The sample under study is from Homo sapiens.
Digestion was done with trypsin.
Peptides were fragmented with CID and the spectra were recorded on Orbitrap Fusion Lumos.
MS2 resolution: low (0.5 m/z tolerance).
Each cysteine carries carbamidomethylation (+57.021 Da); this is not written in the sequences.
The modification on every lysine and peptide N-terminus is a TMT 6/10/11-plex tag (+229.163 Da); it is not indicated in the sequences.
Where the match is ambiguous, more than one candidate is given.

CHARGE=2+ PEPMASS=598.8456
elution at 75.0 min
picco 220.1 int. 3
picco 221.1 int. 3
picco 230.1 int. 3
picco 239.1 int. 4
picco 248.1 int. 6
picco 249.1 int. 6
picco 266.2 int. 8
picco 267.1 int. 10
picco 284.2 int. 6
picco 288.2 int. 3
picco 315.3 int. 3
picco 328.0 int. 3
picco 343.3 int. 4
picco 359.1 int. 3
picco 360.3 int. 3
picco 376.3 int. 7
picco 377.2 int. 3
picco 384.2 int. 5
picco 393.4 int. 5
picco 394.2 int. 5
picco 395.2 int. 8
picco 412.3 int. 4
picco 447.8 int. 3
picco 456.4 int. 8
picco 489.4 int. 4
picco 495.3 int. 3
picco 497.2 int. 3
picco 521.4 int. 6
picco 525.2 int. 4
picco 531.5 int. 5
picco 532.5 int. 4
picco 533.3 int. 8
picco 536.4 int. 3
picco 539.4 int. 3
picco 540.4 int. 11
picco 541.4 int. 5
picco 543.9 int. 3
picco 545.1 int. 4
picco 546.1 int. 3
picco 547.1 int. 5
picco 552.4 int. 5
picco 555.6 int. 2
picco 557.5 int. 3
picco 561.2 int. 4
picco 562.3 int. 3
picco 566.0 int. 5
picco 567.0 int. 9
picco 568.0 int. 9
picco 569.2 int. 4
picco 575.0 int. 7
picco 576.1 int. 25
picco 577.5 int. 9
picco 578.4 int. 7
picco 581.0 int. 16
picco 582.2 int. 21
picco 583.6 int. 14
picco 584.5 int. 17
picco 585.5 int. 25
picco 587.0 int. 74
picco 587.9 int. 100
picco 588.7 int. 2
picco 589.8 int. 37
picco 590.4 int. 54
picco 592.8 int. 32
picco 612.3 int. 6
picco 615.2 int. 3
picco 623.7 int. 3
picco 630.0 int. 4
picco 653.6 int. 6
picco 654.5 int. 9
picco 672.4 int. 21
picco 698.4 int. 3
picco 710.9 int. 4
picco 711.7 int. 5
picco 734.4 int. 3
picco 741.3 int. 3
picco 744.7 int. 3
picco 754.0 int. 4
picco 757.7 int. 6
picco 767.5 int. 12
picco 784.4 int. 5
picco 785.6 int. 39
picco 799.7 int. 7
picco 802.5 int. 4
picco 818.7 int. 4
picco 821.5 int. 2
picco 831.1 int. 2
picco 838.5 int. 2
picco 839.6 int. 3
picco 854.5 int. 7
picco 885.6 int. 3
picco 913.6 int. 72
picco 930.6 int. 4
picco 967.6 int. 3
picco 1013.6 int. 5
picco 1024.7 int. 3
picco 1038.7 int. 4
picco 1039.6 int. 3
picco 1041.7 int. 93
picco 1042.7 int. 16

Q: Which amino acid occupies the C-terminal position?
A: Histidine (H)

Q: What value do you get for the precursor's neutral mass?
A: By the relation M = (m/z − 1.00728) × 2, M is 1195.677 Da.

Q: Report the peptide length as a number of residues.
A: The peptide is 8 residues long.

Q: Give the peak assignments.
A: 284.2 is y(2) +QH, 412.3 is y(3) +Q, 612.3 is y(5) +SI, 741.3 is y(6) +E, 854.5 is y(7) +L, 343.3 is b(1) +L, 456.4 is b(2) +L, 585.5 is b(3) +E, 672.4 is b(4) +S, 785.6 is b(5) +I, 913.6 is b(6) +Q, 1041.7 is b(7) +Q, 266.2 is y(2)-H2O, 267.1 is y(2)-NH3, 394.2 is y(3)-H2O, 395.2 is y(3)-NH3, 654.5 is b(4)-H2O, 767.5 is b(5)-H2O, 1024.7 is b(7)-NH3, 315.3 is a(1), 557.5 is a(3), 589.8 is precursor-H2O(2+), 1042.7 is b(7) 13C

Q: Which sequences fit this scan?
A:
1. LLESIQQH | confident, 99%

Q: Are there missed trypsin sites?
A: None.

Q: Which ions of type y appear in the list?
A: y2, y3, y5, y6 and y7.

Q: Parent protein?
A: DNA-binding protein SMUBP-2 (IGHMBP2, P38935), residues 271 to 278.

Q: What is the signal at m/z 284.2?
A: It is y(2) at m/z 284.2: the last 2 residues (QH), charge 1+.